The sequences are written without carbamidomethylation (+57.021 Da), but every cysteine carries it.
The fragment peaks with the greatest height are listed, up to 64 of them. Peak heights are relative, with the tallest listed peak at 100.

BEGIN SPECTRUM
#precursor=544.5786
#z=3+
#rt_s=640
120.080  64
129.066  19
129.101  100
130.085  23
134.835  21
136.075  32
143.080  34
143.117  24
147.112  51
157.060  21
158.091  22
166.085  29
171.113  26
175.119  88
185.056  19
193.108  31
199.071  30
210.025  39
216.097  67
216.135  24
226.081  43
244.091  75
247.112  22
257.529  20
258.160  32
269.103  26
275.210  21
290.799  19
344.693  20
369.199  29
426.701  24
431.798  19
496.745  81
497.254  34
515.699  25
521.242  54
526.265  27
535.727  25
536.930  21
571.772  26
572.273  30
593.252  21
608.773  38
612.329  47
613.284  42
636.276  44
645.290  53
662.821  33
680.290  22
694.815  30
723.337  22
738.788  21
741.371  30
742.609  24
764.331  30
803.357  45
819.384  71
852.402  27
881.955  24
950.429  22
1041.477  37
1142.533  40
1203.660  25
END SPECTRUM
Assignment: NEVM(ox)TGDQESSYKK (very high)
Theoretical neutral mass: 1630.7145 Da
Precursor mass error: -0.3 ppm
Bonds covered: 8 of 13
Labelled peaks: 129.101 (y1-H2O), 130.085 (y1-NH3), 136.075 (Y immonium), 147.112 (y1), 216.097 (a2), 226.081 (b2-H2O), 244.091 (b2), 275.210 (y2), 426.701 (y7-NH3^2), 521.242 (y9^2), 571.772 (y10^2), 572.273 (y10^2 iso1), 612.329 (y5), 613.284 (y11-CH4SO^2), 636.276 (y11-H2O^2), 645.290 (y11^2), 662.821 (y12-CH4SO^2), 694.815 (y12^2), 741.371 (y6), 852.402 (y7-NH3), 1041.477 (y9), 1142.533 (y10)

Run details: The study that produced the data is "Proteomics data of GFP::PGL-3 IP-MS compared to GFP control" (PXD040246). The sample was obtained from Caenorhabditis elegans. Recorded for this sample: material: embryos; treatment: heat stress (26 °C); extract: GFP-Trap immunoprecipitation. For digestion, trypsin was used. Tandem mass spectra were obtained on Orbitrap Exploris 480 by means of HCD fragmentation.